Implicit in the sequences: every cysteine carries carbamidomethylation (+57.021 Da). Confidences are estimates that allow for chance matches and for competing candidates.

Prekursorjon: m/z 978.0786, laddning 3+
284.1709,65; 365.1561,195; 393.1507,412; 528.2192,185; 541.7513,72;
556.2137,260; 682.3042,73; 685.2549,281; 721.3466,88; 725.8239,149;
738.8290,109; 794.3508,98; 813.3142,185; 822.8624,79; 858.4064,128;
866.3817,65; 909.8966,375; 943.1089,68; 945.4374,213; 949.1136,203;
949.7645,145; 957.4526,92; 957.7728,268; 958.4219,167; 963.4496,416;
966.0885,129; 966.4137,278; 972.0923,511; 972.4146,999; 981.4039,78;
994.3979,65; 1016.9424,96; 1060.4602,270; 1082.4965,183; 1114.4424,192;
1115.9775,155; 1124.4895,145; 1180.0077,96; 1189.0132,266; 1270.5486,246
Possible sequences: {"(pyro)-QGSHYEQSVDSSGHSGSHHSHTTSQER": "very strong"}
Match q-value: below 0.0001
Protein match: Filaggrin (FLG, P20930)
Protein's organism: Homo sapiens
Stretches of unproven order: Q1-H4, V9-D10, G16-H18, T22-R27
Assignments:
365.1561: a4
393.1507: b4
528.2192: a5
541.7513: y9 2+
556.2137: b5
682.3042: y12 2+
685.2549: b6
721.3466: y6
725.8239: y13 2+
794.3508: y14 2+
813.3142: b7
822.8624: y15 2+
858.4064: y7
866.3817: y16 2+
909.8966: y17 2+
945.4374: y8
981.4039: b9-H2O
994.3979: b19 2+
1016.9424: y19 2+
1060.4602: y20 2+
1082.4965: y9
1114.4424: b10
1115.9775: y21-NH3 2+
1124.4895: y21 2+
1180.0077: y22-H2O 2+
1189.0132: y22 2+
1270.5486: y23 2+

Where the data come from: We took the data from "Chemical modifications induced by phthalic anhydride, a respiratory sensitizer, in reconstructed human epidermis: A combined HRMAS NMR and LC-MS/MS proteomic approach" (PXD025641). The sample is from Homo sapiens. The study examines how the respiratory sensitizer phthalic anhydride chemically modifies proteins in a reconstructed human epidermis model. Epidermis samples topically exposed to 13C-labelled phthalic anhydride were analysed by shotgun proteomics to find haptenated residues, alongside a control sample. Sample conditions: material: reconstructed human epidermis. Cleaved with trypsin. Analysis was carried out on Q Exactive HF.